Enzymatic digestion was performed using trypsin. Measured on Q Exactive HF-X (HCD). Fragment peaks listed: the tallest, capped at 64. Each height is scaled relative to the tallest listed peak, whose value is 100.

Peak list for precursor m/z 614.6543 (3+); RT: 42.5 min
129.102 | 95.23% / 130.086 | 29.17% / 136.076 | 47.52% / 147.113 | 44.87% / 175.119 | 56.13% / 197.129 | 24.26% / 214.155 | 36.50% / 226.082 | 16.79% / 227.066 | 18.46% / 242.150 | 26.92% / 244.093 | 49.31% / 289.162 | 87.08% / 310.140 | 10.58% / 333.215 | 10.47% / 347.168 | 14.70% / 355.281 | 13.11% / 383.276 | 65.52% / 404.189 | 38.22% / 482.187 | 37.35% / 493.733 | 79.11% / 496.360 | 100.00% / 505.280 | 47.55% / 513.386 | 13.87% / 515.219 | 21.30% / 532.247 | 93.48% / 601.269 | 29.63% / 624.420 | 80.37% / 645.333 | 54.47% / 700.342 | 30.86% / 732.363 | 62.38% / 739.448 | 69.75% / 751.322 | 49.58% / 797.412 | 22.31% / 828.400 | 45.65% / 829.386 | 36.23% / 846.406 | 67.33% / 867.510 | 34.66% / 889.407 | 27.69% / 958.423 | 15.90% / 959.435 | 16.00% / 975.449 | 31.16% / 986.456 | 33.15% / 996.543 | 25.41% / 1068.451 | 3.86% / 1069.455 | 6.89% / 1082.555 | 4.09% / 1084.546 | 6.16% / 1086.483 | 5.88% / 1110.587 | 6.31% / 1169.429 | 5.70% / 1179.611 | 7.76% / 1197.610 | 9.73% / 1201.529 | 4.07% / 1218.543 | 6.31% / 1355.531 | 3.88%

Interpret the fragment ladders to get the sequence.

From precursor m/z 614.6543 and charge 3+, the neutral mass comes to 1840.941 Da.

y ladder from the C-terminus, baseline water + proton = 19.018:
y1 175.119: +156.101 = R
y2 289.162: +114.043 = N
y3 404.189: +115.027 = D
y4 532.247: +128.058 = Q
y5 645.333: +113.086 = L/I
y6 732.363: +87.030 = S
y7 846.406: +114.043 = N
y8 975.449: +129.043 = E
y10 1218.543: +243.094 = maybe D + Q, or E + N, or G + W; order not shown
Interval from the last y ion to the full peptide (MH+): 623.41 = a gap, not read here

Reading the b ions from the N-terminus, with a proton (1.007) as the start:
b ion 383.276: +382.269 = a gap, not read here
b ion 496.360: +113.084 = L/I
b ion 624.420: +128.060 = Q
b ion 739.448: +115.028 = D
b ion 867.510: +128.062 = Q
b ion 996.543: +129.033 = E
b ion 1110.587: +114.044 = N

From these steps alone: [gap 382.269]LQDQENSLQDNR. Any L could be I.

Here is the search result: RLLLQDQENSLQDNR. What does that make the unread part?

The gap of 382.269 is RLL, calculated 382.269.
The whole peptide comes to 1840.939 Da, against 1840.941 measured.

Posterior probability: 0.99
Fragment ions: 175.119 y1 | 214.155 int(LQ-28) | 242.150 int(LQ) | 244.093 int(QD) | 289.162 y2 | 355.281 a3 | 383.276 b3 | 404.189 y3 | 496.360 b4 | 515.219 y4-17 | 532.247 y4 | 624.420 b5 | 645.333 y5 | 732.363 y6 | 739.448 b6 | 828.400 y7-18 | 829.386 y7-17 | 846.406 y7 | 867.510 b7 | 958.423 y8-17 | 975.449 y8 | 996.543 b8 | 1086.483 y9-17 | 1110.587 b9 | 1179.611 b10-18 | 1218.543 y10